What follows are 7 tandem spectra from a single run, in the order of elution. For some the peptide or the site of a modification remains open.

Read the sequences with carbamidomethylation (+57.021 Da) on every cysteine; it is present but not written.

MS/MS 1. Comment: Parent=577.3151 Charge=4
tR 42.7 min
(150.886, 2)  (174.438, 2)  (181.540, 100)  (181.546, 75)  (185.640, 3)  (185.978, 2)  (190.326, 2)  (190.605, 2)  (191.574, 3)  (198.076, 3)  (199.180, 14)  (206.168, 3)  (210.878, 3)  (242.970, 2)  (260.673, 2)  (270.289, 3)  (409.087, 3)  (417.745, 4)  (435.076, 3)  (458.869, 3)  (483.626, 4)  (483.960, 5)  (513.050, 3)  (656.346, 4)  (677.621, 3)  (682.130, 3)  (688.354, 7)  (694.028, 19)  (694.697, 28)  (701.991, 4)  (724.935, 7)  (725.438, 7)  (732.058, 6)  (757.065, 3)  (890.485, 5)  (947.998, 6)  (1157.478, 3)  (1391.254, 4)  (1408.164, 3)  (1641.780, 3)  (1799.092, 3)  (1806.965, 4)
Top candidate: IINADSEDPKYIINVKQFAK
Certainty: 0.90
Close rivals: none
Peak identities: a2 199.180 | y7++ 417.745 | y12+++ 483.626 | y12+++ 13C 483.960 | y18+++ 694.028 | y12++ 724.935 | y12++ 13C 725.438 | y15++ 890.485 | y16++ 947.998

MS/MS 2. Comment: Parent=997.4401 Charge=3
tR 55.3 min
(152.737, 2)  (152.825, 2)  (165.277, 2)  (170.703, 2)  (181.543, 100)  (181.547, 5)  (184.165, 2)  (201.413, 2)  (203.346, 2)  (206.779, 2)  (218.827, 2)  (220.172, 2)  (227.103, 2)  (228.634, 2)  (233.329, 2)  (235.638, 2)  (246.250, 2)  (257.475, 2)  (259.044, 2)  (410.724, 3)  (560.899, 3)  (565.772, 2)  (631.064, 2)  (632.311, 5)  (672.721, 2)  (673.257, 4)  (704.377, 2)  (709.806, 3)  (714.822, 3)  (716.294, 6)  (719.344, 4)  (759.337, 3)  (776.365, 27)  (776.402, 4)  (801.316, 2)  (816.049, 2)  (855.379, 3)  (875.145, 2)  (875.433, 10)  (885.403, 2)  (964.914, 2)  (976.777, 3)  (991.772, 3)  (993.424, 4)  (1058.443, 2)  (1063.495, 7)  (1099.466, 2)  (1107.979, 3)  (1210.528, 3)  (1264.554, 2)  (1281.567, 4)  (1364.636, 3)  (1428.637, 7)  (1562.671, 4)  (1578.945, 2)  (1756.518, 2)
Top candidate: FSHDADPEVSYNSIFAM(+15.99)GMVGSGTNNAR
Certainty: 0.90
Close rivals: none
Peak identities: y6 632.311 | b6 673.257 | y14++ 714.822 | b13-H2O++ 716.294 | y7 719.344 | y8-NH3 759.337 | y8 776.365 | b15++ 855.379 | y9 875.433 | precursor-NH3+++ 991.772 | b19++ 1058.443 | y11 1063.495 | b20-NH3++ 1099.466 | b20++ 1107.979 | y12 1210.528 | y13 1281.567 | y14-CH4SO 1364.636 | y14 1428.637 | b14 1562.671

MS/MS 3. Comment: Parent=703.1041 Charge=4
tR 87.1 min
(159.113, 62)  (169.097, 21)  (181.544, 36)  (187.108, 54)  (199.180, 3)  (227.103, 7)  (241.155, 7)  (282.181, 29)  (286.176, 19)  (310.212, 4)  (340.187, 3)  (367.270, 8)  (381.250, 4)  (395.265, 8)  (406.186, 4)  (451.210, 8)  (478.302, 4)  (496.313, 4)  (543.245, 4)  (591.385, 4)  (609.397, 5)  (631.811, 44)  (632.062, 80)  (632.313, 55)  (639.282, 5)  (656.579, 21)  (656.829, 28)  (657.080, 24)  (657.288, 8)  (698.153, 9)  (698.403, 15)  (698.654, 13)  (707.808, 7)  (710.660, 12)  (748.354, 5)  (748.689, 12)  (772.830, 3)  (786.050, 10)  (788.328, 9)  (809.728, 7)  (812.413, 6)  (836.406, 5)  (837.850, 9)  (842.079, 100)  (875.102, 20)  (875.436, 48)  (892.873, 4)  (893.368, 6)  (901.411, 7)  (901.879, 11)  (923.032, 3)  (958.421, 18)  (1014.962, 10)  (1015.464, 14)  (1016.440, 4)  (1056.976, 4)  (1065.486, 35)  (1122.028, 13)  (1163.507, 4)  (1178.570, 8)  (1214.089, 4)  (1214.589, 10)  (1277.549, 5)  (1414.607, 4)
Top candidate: SVVPALITLLQMEHNFDIMNHACR
Certainty: 0.99
Close rivals: none
Peak identities: a2 159.113 | b2-H2O 169.097 | b2 187.108 | int(PAL) 282.181 | b3 286.176 | int(VPAL) 381.250 | int(PALI) 395.265 | y3 406.186 | y7++ 451.210 | int(PALIT) 496.313 | y4 543.245 | int(PALITL) 609.397 | y21++++ 631.811 | y21++++ 13C 632.062 | y21++++ 13C2 632.313 | y10++ 639.282 | y22++++ 656.579 | y22++++ 13C 656.829 | y22++++ 13C2 657.080 | y5 657.288 | y11++ 707.808 | y17+++ 710.660 | y18+++ 748.354 | y18+++ 13C 748.689 | y19+++ 786.050 | y6 788.328 | y20+++ 809.728 | y13++ 837.850 | y21+++ 842.079 | y22+++ 875.102 | y22+++ 13C 875.436 | y14-H2O++ 892.873 | y14-NH3++ 893.368 | y7 901.411 | y14++ 901.879 | y15++ 958.421 | y16++ 1014.962 | y16++ 13C 1015.464 | y8 1016.440 | y17-NH3++ 1056.976 | y17++ 1065.486 | y18++ 1122.028 | y9 1163.507 | y19++ 1178.570 | y20++ 1214.089 | y20++ 13C 1214.589 | y10 1277.549 | y11 1414.607

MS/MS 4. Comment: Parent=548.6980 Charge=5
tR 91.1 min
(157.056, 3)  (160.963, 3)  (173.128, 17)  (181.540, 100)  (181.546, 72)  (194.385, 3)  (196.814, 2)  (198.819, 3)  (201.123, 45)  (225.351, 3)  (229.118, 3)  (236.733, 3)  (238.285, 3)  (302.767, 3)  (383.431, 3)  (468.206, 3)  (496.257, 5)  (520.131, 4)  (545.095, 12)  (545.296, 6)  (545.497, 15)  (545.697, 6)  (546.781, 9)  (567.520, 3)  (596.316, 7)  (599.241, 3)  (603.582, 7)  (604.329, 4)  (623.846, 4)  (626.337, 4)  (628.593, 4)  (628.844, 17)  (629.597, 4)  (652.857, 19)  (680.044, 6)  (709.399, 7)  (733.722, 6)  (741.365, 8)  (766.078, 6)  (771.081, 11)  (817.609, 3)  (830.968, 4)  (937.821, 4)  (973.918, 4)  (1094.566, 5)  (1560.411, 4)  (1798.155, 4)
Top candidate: DLTVLCHLEQLLLVTHLDLSHNR
Certainty: 0.90
Close rivals: none
Peak identities: a2 201.123 | b2 229.118 | y8++ 496.257 | precursor-H2O^5 545.095 | precursor-NH3^5 545.296 | precursor-NH3^5 13C 545.497 | precursor-NH3^5 13C2 545.697 | y9++ 546.781 | y10++ 596.316 | y5 626.337 | y11++ 652.857 | y17+++ 680.044 | y12++ 709.399 | y6 741.365 | y19+++ 771.081

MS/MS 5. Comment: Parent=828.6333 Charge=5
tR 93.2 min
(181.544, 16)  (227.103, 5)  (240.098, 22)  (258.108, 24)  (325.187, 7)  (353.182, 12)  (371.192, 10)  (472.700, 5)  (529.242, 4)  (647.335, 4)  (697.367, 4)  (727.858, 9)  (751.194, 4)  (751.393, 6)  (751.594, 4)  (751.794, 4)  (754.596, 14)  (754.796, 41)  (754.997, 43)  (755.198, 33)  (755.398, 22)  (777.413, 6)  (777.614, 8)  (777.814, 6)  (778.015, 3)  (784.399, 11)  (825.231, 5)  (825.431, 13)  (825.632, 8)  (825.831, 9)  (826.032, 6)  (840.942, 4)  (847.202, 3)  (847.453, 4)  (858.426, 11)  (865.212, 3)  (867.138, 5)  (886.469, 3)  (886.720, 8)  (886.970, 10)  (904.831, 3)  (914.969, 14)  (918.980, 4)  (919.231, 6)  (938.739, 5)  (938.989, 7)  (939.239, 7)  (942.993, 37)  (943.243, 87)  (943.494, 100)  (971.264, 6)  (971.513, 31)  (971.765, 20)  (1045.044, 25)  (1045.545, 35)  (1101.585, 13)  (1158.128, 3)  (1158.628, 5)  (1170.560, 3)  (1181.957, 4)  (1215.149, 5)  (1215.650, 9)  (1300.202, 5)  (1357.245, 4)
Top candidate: EQLPESAYMHQLLGLNLLFLLSQNRVAEFHTELER
Certainty: 0.90
Close rivals: none
Peak identities: b2-H2O 240.098 | b2 258.108 | b3-H2O 353.182 | b3 371.192 | y5 647.335 | y32^5 754.596 | y32^5 13C 754.796 | y32^5 13C2 754.997 | y32^5 13C3 755.198 | y6 784.399 | precursor-NH3^5 825.231 | precursor-NH3^5 13C 825.431 | precursor-NH3^5 13C2 825.632 | precursor-NH3^5 13C3 825.831 | y14++ 858.426 | y22+++ 867.138 | y23+++ 904.831 | y15++ 914.969 | y16++ 971.513 | y17++ 1045.044 | y17++ 13C 1045.545 | y18++ 1101.585 | y19++ 1158.128 | y19++ 13C 1158.628 | y20++ 1215.149 | y20++ 13C 1215.650 | y22++ 1300.202

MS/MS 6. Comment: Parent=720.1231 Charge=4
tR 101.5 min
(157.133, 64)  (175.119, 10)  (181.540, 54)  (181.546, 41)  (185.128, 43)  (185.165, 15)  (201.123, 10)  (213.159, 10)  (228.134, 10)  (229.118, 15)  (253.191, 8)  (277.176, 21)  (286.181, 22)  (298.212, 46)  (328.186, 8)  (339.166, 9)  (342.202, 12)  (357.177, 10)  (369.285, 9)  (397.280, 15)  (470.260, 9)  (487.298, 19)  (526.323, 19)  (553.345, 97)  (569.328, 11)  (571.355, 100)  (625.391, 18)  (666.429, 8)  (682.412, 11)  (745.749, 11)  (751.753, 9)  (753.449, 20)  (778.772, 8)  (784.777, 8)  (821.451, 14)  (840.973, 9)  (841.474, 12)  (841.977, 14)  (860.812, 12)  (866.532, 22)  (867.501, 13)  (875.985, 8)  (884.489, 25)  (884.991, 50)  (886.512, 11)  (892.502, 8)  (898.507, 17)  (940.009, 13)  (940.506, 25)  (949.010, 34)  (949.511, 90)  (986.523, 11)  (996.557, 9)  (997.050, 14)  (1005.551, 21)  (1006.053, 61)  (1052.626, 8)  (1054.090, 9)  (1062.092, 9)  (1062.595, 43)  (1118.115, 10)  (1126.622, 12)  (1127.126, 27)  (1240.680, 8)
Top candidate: GRYCMQLSQIQGLIGSVEEQLAQLR
Certainty: 0.60
Close rivals: none
Peak identities: y1 175.119 | y4 487.298 | y8 986.523

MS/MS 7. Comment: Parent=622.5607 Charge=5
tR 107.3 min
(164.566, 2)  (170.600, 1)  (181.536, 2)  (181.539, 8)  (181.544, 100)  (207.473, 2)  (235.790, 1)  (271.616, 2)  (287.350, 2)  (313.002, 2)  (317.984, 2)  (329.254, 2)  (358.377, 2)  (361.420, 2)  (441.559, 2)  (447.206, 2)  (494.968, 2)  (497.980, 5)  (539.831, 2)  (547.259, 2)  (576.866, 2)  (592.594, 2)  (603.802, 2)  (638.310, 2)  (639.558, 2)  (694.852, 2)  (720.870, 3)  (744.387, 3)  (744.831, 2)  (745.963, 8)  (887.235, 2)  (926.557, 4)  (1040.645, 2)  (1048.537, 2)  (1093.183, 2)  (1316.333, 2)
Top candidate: VPHSVDCLQGILSVIPLQLLAFHLAVLR
Certainty: 0.60
Close rivals: none
Peak identities: b10++ 547.259 | y10++ 576.866 | b11++ 603.802 | b13-H2O++ 694.852 | b14-H2O++ 744.387 | y13++ 745.963 | y8 926.557

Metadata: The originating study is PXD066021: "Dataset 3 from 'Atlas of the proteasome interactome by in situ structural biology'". The biological source of the sample is Homo sapiens. Conditions of this sample: strain: HCT116; material: cells; genotype: RPN11 biotin-TEV tagged knock-in; treatment: in situ SDA UV crosslinking. The peptides come from proteins digested with trypsin. Instrument used: Orbitrap Eclipse.